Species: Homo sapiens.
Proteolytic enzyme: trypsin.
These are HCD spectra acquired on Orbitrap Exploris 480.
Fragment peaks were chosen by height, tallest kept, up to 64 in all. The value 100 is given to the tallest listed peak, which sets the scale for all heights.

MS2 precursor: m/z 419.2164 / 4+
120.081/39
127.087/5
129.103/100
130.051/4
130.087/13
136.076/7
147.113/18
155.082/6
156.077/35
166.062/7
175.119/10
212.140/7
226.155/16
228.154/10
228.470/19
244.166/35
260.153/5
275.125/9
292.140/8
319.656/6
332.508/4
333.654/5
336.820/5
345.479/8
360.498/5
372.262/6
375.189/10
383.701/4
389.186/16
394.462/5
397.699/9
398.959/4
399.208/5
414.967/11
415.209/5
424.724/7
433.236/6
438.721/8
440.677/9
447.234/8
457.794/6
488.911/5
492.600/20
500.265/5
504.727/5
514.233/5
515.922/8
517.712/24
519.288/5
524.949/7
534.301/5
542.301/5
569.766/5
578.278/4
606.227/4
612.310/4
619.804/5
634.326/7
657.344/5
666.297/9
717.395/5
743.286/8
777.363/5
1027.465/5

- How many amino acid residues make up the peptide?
  The peptide has 14 residues.

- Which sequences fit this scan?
  KGEADRHVFDM[Oxidation]KPK - 99%

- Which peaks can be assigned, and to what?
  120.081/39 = imm. F
127.087/5 = ?
129.103/100 = y1-H2O
130.051/4 = ?
130.087/13 = y1-NH3
136.076/7 = ?
147.113/18 = y1
155.082/6 = ?
156.077/35 = ?
166.062/7 = ?
175.119/10 = ?
212.140/7 = ?
226.155/16 = y2-H2O
228.154/10 = y4-CH4SO++
228.470/19 = ?
244.166/35 = y2
260.153/5 = y4++
275.125/9 = ?
292.140/8 = ?
319.656/6 = ?
332.508/4 = ?
333.654/5 = ?
336.820/5 = ?
345.479/8 = ?
360.498/5 = ?
372.262/6 = y3
375.189/10 = ?
383.701/4 = ?
389.186/16 = b7-NH3++
394.462/5 = ?
397.699/9 = b7++
398.959/4 = ?
399.208/5 = ?
414.967/11 = precursor-NH3++++
415.209/5 = ?
424.724/7 = ?
433.236/6 = ?
438.721/8 = b8-NH3++
440.677/9 = ?
447.234/8 = b8++
457.794/6 = ?
488.911/5 = ?
492.600/20 = ?
500.265/5 = y8-H2O++
504.727/5 = ?
514.233/5 = ?
515.922/8 = y13+++
517.712/24 = ?
519.288/5 = y4
524.949/7 = ?
534.301/5 = ?
542.301/5 = ?
569.766/5 = b10-NH3++
578.278/4 = b10++
606.227/4 = ?
612.310/4 = ?
619.804/5 = ?
634.326/7 = y5
657.344/5 = b6
666.297/9 = ?
717.395/5 = y6-CH4SO
743.286/8 = ?
777.363/5 = b7-NH3
1027.465/5 = ?

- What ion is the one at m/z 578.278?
  m/z 578.278 corresponds to b10++, i.e. the first 10 residues (KGEADRHVFD), charge 2+.

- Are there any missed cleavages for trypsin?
  Missed cleavages: 2; C-terminal to K1 and R6.

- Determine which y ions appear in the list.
  y1, y2, y3, y4, y5 and y13.

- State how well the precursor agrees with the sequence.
  Theoretical m/z = 419.2162, thus error = +0.6 ppm.